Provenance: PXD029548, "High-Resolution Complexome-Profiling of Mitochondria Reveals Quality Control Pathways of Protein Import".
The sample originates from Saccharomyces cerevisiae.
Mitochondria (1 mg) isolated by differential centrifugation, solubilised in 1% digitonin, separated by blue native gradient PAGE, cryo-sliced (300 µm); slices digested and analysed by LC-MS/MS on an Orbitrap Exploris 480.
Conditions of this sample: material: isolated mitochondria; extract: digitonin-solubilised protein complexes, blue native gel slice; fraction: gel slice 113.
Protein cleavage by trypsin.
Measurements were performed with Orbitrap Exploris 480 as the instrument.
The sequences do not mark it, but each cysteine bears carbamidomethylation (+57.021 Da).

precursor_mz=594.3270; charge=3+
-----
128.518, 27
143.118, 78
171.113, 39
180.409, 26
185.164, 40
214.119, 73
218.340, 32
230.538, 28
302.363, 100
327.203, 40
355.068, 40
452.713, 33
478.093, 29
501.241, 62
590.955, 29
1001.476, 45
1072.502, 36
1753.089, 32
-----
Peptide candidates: {"GIIVNVIAPHAETAM[Oxidation]TK": 0.90}
Modifications: oxidation on M15
Elemental formula: C78H133N21O24S
Monoisotopic mass: 1779.9553 Da
Error: +2.2 ppm
Matched intensity: 42%
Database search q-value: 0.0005
Neutral mass: 1779.959 Da
Stretches of unproven order: G1-I2, I3-I7, H10-K17
Peak annotations:
143.118: a2
501.241: y9^2
1001.476: y9
327.203: int IVN
171.113: b2
1072.502: y10
452.713: y8^2